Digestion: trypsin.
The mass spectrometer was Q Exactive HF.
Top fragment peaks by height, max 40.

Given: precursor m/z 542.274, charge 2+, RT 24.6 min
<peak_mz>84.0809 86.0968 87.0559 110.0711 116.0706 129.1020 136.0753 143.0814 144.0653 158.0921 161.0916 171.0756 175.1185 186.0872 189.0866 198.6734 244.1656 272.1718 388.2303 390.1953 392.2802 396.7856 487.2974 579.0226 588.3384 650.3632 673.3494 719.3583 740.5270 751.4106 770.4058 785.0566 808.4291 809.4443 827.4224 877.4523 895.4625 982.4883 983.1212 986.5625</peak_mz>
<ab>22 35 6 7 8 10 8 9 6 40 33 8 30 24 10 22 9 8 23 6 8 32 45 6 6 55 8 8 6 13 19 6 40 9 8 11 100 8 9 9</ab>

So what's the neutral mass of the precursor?
(m/z − 1.00728) × 2 = 1082.533 Da.

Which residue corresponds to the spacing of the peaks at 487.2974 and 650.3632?
The observed gap, 163.0658, agrees with the residue mass of tyrosine (Y), 163.0633.

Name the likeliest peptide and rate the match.
TSSGTYVVNR
ID confidence: 0.99
Other possibilities: none found

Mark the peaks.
{"175.1185": "y1", "388.2303": "y3", "487.2974": "y4", "650.3632": "y5", "751.4106": "y6", "808.4291": "y7", "895.4625": "y8", "982.4883": "y9", "189.0866": "b2", "158.0921": "y1-NH3", "877.4523": "y8-H2O", "171.0756": "b2-H2O", "161.0916": "a2", "87.0559": "imm. N", "136.0753": "imm. Y"}

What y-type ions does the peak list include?
y1, y3, y4, y5, y6, y7, y8 and y9.

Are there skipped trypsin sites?
Missed cleavages: none.

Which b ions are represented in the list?
b2.

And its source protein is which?
proteasome endopeptidase complex (G4V926), residues 45 to 54.